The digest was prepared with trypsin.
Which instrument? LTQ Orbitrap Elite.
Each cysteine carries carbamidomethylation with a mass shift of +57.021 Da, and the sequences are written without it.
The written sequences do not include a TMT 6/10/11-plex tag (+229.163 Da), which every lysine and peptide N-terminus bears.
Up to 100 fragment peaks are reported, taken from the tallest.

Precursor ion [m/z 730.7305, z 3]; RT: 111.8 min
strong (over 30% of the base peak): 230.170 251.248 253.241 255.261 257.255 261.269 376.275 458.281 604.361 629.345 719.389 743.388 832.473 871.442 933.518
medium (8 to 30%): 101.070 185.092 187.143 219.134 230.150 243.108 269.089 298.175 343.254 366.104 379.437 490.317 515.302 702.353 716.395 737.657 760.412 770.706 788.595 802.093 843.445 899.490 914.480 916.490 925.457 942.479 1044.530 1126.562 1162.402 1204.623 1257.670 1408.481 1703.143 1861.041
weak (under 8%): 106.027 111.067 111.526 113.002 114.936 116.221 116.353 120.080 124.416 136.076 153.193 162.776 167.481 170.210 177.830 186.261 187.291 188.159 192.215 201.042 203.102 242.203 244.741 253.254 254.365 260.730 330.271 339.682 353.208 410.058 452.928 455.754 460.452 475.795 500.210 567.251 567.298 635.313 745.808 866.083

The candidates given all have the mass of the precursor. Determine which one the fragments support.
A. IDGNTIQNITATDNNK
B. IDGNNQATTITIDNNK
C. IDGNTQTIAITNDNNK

IDGNNQATTITIDNNK, option B. b and y ion matches: 8 for A, 14 for B and 8 for C.

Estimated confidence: 99%
Fragment assignments:
Q immonium: 101.07
internal-TT-H2O: 185.09
internal-TT: 203.10
whole tag: 230.17
internal-NQ: 243.11
b1: 343.25
y1: 376.28
b2: 458.28
y2: 490.32
b3: 515.30
y3: 604.36
b4: 629.35
y4: 719.39
b5: 743.39
y5: 832.47
a6: 843.45
b6: 871.44
y6-NH3: 916.49
b7-NH3: 925.46
y6: 933.52
b7: 942.48
b9-H2O: 1126.56
b10: 1257.67